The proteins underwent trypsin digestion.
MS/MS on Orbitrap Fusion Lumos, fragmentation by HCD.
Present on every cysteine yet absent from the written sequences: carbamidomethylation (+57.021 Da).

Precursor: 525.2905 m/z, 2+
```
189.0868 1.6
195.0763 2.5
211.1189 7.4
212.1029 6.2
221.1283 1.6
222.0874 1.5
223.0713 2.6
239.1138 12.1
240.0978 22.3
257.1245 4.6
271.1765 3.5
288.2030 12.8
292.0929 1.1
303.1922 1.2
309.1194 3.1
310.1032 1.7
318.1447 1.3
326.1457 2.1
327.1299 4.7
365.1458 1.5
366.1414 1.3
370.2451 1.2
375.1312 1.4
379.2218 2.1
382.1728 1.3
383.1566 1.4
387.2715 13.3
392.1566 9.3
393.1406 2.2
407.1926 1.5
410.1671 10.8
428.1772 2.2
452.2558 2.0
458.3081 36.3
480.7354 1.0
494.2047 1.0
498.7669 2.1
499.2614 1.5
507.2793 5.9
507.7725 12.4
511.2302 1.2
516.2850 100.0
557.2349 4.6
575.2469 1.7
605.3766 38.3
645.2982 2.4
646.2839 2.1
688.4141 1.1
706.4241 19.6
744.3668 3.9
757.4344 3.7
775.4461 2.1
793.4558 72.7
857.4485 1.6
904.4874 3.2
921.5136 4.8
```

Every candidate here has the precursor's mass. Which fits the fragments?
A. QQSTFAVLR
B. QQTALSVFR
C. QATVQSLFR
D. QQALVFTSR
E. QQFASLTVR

Candidate A, QQSTFAVLR. The number of matched b and y ions is 9 for A, 3 for B, 1 for C, 3 for D and 3 for E.

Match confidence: 0.99
What each peak is:
189.0868 → internal ST
239.1138 → b2-H2O
240.0978 → b2-NH3
257.1245 → b2
271.1765 → y2-NH3
288.2030 → y2
303.1922 → y5++
326.1457 → b3-H2O
327.1299 → b3-NH3
370.2451 → y3-NH3
387.2715 → y3
407.1926 → internal STFA
428.1772 → b4-NH3
452.2558 → y8-H2O++
458.3081 → y4
516.2850 → precursor-H2O++
575.2469 → b5-NH3
605.3766 → y5
645.2982 → b6-H2O
646.2839 → b6-NH3
688.4141 → y6-H2O
706.4241 → y6
744.3668 → b7-H2O
775.4461 → y7-H2O
793.4558 → y7
857.4485 → b8-H2O
904.4874 → y8-NH3
921.5136 → y8